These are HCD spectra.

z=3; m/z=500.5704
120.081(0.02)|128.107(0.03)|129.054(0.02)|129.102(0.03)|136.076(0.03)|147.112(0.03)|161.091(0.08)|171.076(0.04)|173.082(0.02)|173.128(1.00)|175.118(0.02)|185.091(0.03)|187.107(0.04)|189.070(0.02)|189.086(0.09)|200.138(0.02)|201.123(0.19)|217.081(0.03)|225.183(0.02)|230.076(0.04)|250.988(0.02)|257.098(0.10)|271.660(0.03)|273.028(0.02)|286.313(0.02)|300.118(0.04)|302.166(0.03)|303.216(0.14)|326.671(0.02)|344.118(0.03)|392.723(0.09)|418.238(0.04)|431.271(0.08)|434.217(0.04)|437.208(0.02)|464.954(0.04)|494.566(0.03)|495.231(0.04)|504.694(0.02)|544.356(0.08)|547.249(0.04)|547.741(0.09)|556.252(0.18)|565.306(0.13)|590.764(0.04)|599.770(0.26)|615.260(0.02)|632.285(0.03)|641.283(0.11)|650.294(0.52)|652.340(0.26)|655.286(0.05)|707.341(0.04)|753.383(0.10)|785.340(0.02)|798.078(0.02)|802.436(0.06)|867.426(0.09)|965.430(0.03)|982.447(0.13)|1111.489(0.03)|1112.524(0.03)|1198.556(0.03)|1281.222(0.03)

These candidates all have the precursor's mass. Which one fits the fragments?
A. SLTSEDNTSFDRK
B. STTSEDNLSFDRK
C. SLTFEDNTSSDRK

The peptide is SLTSEDNTSFDRK (A).

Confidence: high
Fragment annotation: 147.112: y1, 303.216: y2, 418.238: y3, 565.306: y4, 652.340: y5, 326.671: y5^2+, 753.383: y6, 867.426: y7, 434.217: y7^2+, 982.447: y8, 1111.489: y9, 556.252: y9^2+, 599.770: y10^2+, 650.294: y11^2+, 201.123: b2, 302.166: b3, 129.102: y1-H2O, 965.430: y8-NH3, 547.249: y9-H2O^2+, 547.741: y9-NH3^2+, 590.764: y10-H2O^2+, 641.283: y11-H2O^2+, 615.260: b6-H2O, 173.128: a2, 494.566: prec-H2O^3+, 161.091: int(TS-CO), 171.076: int(TS-H2O), 189.086: int(TS), 217.081: int(SE), 230.076: int(DN), 120.081: imm(F)